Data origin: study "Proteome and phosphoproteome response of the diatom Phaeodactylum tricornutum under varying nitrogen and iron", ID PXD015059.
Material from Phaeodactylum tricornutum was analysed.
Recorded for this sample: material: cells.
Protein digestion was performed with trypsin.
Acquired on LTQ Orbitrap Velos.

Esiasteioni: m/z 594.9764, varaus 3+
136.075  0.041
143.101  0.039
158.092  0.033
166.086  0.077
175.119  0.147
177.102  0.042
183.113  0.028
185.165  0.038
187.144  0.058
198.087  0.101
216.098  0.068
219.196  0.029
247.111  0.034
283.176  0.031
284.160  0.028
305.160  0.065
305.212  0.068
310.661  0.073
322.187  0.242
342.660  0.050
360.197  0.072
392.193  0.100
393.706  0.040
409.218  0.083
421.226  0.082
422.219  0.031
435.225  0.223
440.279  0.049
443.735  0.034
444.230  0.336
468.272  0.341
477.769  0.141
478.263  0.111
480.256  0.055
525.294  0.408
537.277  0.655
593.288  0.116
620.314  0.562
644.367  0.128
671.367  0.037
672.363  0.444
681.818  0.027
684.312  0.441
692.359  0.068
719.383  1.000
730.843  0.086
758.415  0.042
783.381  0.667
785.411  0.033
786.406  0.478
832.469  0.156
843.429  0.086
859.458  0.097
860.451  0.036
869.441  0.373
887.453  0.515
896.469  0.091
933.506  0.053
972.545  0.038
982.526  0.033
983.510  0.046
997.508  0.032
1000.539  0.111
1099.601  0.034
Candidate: (itraq8)-YGFNTIVM(ox)GASFR (prob. 0.99)
PTMs: an iTRAQ 8-plex tag on the N-terminus and oxidation on M8 | Molecular formula: C74[13C]7H123N20[15N]O22S | Theoretical neutral mass: 1781.9077 Da | Matched intensity: 81% | Backbone bonds with an ion: 12 of 12 | Taxon: Phaeodactylum tricornutum
Fragment ions:
  719.383 y7-CH4SO
  783.381 y7
  537.277 y5
  620.314 y6-CH4SO
  887.453 b5
  786.406 b4
  672.363 b3
  684.312 y6
  525.294 b2
  869.441 b5-H2O
  468.272 b1
  322.187 y2
  832.469 y8-CH4SO
  175.119 y1
  644.367 a3
  1000.539 b6
  198.087 NT-H2O internal
  392.193 y7++
  859.458 a5
  896.469 y8
  409.218 y3
  310.661 y6-CH4SO++
  360.197 y7-CH4SO++
  305.212 tag ion
  216.098 NT internal
  305.160 y2-NH3
  480.256 y4
  342.660 y6++
  440.279 a1
  983.510 b6-NH3
  758.415 a4
  136.075 immonium Y
  972.545 a6
  247.111 VM(ox) internal
  1099.601 b7
  982.526 b6-H2O
  158.092 y1-NH3
  997.508 y9